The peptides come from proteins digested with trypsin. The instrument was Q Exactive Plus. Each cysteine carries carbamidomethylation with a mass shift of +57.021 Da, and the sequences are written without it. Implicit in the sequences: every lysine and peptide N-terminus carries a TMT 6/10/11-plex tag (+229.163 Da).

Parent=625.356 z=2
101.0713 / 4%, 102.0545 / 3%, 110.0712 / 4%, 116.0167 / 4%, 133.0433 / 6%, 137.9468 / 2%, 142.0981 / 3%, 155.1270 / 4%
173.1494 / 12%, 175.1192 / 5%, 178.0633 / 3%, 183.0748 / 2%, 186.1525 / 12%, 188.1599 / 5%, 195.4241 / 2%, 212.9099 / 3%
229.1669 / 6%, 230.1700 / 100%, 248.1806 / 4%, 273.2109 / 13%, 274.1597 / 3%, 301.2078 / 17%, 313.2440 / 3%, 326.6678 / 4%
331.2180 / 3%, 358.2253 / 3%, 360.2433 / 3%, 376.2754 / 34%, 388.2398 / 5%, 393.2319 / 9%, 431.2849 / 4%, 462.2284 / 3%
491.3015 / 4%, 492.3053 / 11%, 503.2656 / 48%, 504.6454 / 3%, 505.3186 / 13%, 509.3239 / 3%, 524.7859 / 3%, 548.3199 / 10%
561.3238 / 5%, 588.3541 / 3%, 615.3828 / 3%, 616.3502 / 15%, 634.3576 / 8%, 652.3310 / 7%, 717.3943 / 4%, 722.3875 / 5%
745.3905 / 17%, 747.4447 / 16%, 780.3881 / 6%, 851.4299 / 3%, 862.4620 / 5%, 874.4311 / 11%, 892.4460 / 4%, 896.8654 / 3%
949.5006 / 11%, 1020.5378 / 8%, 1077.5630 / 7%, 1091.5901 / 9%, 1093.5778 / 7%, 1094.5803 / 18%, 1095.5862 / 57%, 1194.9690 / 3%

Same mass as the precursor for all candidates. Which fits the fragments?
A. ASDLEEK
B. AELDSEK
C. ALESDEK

Option A, ASDLEEK. Ion matches (b and y): 12 for A, 6 for B and 6 for C.

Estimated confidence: 0.99
Annotated peaks:
  102.0545 Imm-E
  230.1700 intact tag
  273.2109 a1
  301.2078 b1
  360.2433 a2
  376.2754 y1
  388.2398 b2
  503.2656 b3
  505.3186 y2
  588.3541 a4
  616.3502 b4
  634.3576 y3
  717.3943 a5
  745.3905 b5
  747.4447 y4
  862.4620 y5
  874.4311 b6
  949.5006 y6